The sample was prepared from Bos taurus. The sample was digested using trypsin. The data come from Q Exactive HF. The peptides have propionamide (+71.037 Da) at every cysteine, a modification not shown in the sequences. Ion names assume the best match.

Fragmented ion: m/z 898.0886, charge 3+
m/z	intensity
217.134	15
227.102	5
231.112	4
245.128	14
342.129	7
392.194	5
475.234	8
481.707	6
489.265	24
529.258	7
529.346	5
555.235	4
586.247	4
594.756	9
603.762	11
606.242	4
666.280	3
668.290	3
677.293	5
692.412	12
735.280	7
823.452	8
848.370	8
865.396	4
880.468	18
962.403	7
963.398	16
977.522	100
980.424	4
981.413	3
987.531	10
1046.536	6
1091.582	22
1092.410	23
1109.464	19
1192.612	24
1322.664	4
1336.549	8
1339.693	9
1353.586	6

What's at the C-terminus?
It is arginine (R).

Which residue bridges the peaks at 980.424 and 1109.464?
gap=129.040; residue=glutamate (E); residue mass=129.043

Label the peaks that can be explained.
529.346: y4, 692.412: y5, 823.452: y6, 880.468: y7, 977.522: y8, 489.265: y8²⁺, 1192.612: y10, 1339.693: y11, 865.396: b7, 980.424: b8, 1109.464: b9, 555.235: b9²⁺, 603.762: b10²⁺, 1353.586: b11, 677.293: b11²⁺, 1322.664: y11-NH3, 606.242: b5-NH3, 735.280: b6-NH3, 848.370: b7-NH3, 962.403: b8-H2O, 963.398: b8-NH3, 481.707: b8-H2O²⁺, 594.756: b10-H2O²⁺, 1336.549: b11-NH3, 668.290: b11-H2O²⁺, 217.134: PF-CO internal, 227.102: EP internal, 245.128: PF internal, 342.129: DEP internal, 392.194: PFF internal

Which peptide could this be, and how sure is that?
QWGHNELDEPFFTNPGMYQIIR
How sure: 0.99

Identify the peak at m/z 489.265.
m/z 489.265, ion y8²⁺, the last 8 residues (PGMYQIIR), charge 2+.

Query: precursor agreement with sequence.
The mass error is -3.7 ppm, as the calculated m/z is 898.0919.

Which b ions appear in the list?
b7, b8, b9, b10 and b11.

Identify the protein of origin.
2-oxoadipate dehydrogenase complex component E1 (DHTKD1, A0A3Q1M6S6), residues 433 to 454.